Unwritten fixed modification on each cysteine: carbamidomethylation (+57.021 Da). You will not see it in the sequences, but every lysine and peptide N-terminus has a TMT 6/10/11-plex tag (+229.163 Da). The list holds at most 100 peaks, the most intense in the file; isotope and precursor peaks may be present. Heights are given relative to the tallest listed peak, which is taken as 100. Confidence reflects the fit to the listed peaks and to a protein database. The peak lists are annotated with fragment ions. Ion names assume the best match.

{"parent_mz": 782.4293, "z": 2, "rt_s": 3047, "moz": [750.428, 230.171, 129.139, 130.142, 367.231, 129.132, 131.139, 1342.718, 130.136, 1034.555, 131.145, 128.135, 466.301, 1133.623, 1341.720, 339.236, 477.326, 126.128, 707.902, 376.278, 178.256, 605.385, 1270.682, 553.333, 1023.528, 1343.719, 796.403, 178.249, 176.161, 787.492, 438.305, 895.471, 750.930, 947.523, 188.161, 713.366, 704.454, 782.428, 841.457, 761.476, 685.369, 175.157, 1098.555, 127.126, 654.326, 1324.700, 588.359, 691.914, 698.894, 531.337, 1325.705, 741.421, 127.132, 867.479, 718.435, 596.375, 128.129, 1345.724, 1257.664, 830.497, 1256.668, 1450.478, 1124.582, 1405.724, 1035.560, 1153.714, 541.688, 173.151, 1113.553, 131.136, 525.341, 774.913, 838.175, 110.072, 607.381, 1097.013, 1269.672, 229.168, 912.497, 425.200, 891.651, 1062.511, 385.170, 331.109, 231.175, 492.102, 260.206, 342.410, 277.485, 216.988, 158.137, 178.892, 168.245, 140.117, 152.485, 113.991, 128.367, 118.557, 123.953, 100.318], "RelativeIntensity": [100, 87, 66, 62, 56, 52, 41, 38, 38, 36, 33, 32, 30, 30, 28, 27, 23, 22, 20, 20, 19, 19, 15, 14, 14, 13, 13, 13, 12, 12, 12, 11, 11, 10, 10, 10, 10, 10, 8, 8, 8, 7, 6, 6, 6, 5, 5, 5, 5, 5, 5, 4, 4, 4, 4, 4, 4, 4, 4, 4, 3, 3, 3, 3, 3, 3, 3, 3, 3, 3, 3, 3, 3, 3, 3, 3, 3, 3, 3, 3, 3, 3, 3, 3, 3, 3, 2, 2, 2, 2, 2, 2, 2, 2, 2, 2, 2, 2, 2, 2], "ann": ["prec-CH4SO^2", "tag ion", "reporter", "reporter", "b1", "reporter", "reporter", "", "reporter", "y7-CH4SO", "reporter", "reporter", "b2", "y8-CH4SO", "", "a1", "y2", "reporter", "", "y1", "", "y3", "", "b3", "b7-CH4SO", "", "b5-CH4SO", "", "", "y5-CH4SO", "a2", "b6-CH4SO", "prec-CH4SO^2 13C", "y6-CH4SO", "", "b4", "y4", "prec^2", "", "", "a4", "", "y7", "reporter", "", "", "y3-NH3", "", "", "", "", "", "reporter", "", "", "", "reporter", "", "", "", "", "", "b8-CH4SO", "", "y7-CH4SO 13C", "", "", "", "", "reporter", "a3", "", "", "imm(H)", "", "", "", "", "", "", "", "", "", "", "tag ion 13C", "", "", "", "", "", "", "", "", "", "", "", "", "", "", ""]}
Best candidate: HVSCM[Oxidation]VQTK
Assignment confidence: very strong, 99%
PTMs: oxidation on M5; Theoretical neutral mass: 1562.8315 Da; Share of listed intensity explained: 74%; Observed mass: 1562.844 Da; Order not shown by the fragments: none

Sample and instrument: The sample comes from Desulfitobacterium hafniense DCB-2. Sample details: strain: DCB-2; material: cells; extract: OFF-Gel peptide fraction; fraction: 12. Proteins were cut into peptides with trypsin. The instrument in this experiment was Orbitrap Fusion Lumos; ions were fragmented by HCD.